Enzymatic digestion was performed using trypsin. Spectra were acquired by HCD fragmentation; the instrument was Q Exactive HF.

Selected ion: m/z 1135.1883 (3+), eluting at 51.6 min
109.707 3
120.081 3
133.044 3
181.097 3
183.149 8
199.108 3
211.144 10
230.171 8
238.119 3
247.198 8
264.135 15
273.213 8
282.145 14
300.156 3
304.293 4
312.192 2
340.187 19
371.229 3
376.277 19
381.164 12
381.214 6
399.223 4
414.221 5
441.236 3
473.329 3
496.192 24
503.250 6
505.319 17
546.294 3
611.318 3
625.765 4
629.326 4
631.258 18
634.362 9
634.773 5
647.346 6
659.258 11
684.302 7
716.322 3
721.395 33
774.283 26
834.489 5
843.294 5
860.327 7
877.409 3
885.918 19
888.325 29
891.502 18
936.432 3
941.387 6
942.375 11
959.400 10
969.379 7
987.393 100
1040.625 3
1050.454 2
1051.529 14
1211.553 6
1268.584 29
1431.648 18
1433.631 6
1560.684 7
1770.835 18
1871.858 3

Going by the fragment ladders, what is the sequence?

Precursor record: m/z 1135.1883 | charge 3+ | neutral mass 3402.543 Da.

y series from the C-terminal end, starting value H2O + H+ (19.018):
y1 376.277: +357.259 = K(+229.16)
y2 505.319: +129.042 = E
y3 634.362: +129.043 = E
y4 721.395: +87.033 = S
y6 891.502: +170.107 = possibly A + V, or G + L/I
y7 1051.529: +160.027 = C(+57.02)
y8 1211.553: +160.024 = C(+57.02)
y9 1268.584: +57.031 = G
y10 1431.648: +163.064 = Y
y11 1560.684: +129.036 = E
y13 1770.835: +210.151 = possibly L/I + P
From the final y ion to the full peptide (MH+): 1632.72 = a gap (residues unknown)

Start at 1.007 (a proton) and follow the b series from the N-terminus:
b1 381.164: +380.157 = C(+47.98) with the terminal +229.16
b2 496.192: +115.028 = D
b3 659.258: +163.066 = Y
b4 774.283: +115.025 = D
b5 888.325: +114.042 = N
b6 987.393: +99.068 = V

Given the precursor mass, the b ion at 987.393 and the y ion at 1770.835 break bonds that are 646.33 apart: a gap (residues unknown)

Partial sequence: (tmt)-C(triox)DYDNV[646.33][210.151]EYGC(cam)C(cam)[170.107]SEEK(tmt).

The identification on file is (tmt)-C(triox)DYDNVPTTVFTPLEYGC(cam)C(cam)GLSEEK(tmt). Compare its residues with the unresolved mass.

Gap 646.33 -> PTTVFT (646.333)
Gap 210.151 -> PL (210.137)
Gap 170.107 -> GL (170.106)
Peptide mass: 3402.535 Da (calculated).

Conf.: 0.90
Assignments: imm. F (120.081), imm. C(cam) (133.044), int. PT-H2O (181.097), int. PL-CO (183.149), int. PT (199.108), int. PL (211.144), tag ion (230.171), int. PTT-H2O (282.145), int. PTT (300.156), int. TPL (312.192), int. PLE (340.187), y1 (376.277), b1 (381.164), int. VPTT (399.223), int. TPLE (441.236), b2 (496.192), int. PLEY (503.250), y2 (505.319), int. PTTVF (546.294), a3 (631.258), y3 (634.362), int. PTTVFT (647.346), b3 (659.258), y10²⁺ (716.322), y4 (721.395), b4 (774.283), a5 (860.327), y13-NH3²⁺ (877.409), y13²⁺ (885.918), b5 (888.325), y6 (891.502), y14²⁺ (936.432), a6 (959.400), b6-H2O (969.379), b6 (987.393), y7 (1051.529), y8 (1211.553), y9 (1268.584), y10 (1431.648), y11 (1560.684), y13 (1770.835), y14 (1871.858)